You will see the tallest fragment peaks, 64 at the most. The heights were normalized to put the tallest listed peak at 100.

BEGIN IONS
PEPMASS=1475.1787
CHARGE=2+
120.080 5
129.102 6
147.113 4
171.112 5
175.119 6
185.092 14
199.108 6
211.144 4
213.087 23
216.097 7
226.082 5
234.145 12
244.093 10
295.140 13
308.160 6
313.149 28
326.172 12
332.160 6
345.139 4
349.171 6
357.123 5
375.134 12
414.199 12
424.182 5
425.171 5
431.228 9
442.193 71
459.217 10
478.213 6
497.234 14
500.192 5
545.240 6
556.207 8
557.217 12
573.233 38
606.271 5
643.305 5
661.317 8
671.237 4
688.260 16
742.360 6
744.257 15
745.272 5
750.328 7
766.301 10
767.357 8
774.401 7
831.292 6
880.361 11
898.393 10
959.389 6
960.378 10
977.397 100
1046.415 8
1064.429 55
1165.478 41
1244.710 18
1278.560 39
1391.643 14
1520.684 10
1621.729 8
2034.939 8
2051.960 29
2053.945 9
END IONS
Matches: {"DPIPTNEMPSFVTEILTSPNC(cam)QEDSK": "99%"}
Formula: C125H197N31O47S2; Theoretical neutral mass: 2948.3420 Da; Error: +0.3 ppm; Matched intensity: 81%; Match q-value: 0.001; Source protein: Uncharacterized protein LOC118272092 (LOC118272092, A0A9R0EMP6); Location: 150-175; Stretches of unproven order: D1-P2, P4-E7, P9-V12, P19-N20
Fragment ions: 120.080 (immonium F); 129.102 (y1-H2O); 147.113 (y1); 171.112 (int PT-CO); 185.092 (a2); 199.108 (int PT); 211.144 (int PI); 213.087 (b2); 216.097 (int TN); 226.082 (int NE-H2O); 234.145 (y2); 244.093 (int NE); 295.140 (int PTN-H2O); 308.160 (b3-H2O); 313.149 (int PTN); 326.172 (b3); 332.160 (int PSF); 345.139 (int TNE); 349.171 (y3); 357.123 (int NEM-H2O); 375.134 (int NEM); 431.228 (int PSFV); 442.193 (int PTNE); 478.213 (y4); 500.192 (int PNC(cam)Q); 573.233 (int PTNEM); 606.271 (y5); 661.317 (int PSFVTE); 744.257 (int PNC(cam)QED); 750.328 (b7-NH3); 766.301 (y6); 767.357 (b7); 898.393 (b8); 959.389 (y8-H2O); 960.378 (y8-NH3); 977.397 (y8); 1046.415 (y9-H2O); 1064.429 (y9); 1165.478 (y10); 1278.560 (y11); 1391.643 (y12); 1520.684 (y13); 1621.729 (y14); 2034.939 (y18-NH3); 2051.960 (y18)

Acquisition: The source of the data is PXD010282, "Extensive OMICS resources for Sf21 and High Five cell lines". The study covers Spodoptera frugiperda and Trichoplusia ni. Experimental condition: strain: Sf21; material: cells; extract: tryptic peptides, high pH reversed-phase prefractionated; method: MaxQuant Andromeda peak list, HCD FTMS. The enzyme used for digestion was trypsin. Fragments with a clear isotope pattern were recalculated as singly charged ions.